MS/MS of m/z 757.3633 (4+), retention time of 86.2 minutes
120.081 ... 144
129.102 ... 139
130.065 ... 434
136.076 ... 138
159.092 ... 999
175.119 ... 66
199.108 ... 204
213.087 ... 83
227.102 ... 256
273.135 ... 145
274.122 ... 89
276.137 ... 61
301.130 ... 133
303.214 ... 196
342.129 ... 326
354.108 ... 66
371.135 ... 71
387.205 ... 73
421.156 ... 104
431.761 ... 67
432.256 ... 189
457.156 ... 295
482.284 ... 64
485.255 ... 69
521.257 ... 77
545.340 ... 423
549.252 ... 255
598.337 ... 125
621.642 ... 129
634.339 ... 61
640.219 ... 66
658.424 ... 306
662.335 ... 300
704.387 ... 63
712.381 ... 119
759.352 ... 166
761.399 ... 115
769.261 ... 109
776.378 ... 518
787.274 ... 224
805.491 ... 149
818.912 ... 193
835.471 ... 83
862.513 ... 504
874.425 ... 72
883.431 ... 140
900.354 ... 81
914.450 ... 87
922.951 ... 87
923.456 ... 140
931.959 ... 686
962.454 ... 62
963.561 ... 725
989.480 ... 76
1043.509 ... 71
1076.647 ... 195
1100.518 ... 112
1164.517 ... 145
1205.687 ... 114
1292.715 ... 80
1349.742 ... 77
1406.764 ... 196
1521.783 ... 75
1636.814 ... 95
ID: KM(+15.99)C(+57.02)LLNWSDPEDDGGSEITGFIIERK, very strong, 99%
Calculated monoisotopic mass: 3025.4161 Da | Precursor mass error: +2.6 ppm | Intensity explained: 87% | Backbone bonds with an ion: 22 of 25 | Protein match: Titin (TTN, Q8WZ42) | Location: 16138-16163 | Residues whose order the peaks leave open: K1-M2, C3-L4, R25-K26
Labelled peaks: 120.081 imm. F, 129.102 y1-H2O, 159.092 imm. W, 199.108 internal PE-CO, 213.087 internal DP, 227.102 internal PE, 273.135 internal NW-CO, 274.122 internal C(+57.02)L, 276.137 b2, 301.130 internal NW, 303.214 y2, 342.129 internal DPE, 387.205 internal C(+57.02)LL, 421.156 internal M(+15.99)C(+57.02)L, 431.761 y7++, 432.256 y3, 457.156 internal DPED, 482.284 y8++, 485.255 b4-CH4SO, 521.257 a4, 545.340 y4, 549.252 b4, 598.337 b5-CH4SO, 621.642 y17+++, 634.339 a5, 658.424 y5, 662.335 b5, 712.381 b6-CH4SO, 759.352 b6-NH3, 761.399 y14++, 776.378 b6, 805.491 y6, 818.912 y15++, 862.513 y7, 874.425 y16-H2O++, 883.431 y16++, 922.951 y17-H2O++, 923.456 y17-H2O++ iso1, 931.959 y17++, 962.454 b7, 963.561 y8, 989.480 y18++, 1076.647 y9, 1100.518 b9-CH4SO, 1164.517 b9, 1205.687 y10, 1292.715 y11, 1349.742 y12, 1406.764 y13, 1521.783 y14, 1636.814 y15

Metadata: Sample organism: Homo sapiens. The sample: clinical group: histologically normal; time: fetal; material: heart; extract: basic reversed-phase peptide fractionation; method: basic reversed-phase fractionation, LTQ Orbitrap Elite; fraction: 23. Protein digestion was performed with trypsin. Fragmentation method: HCD.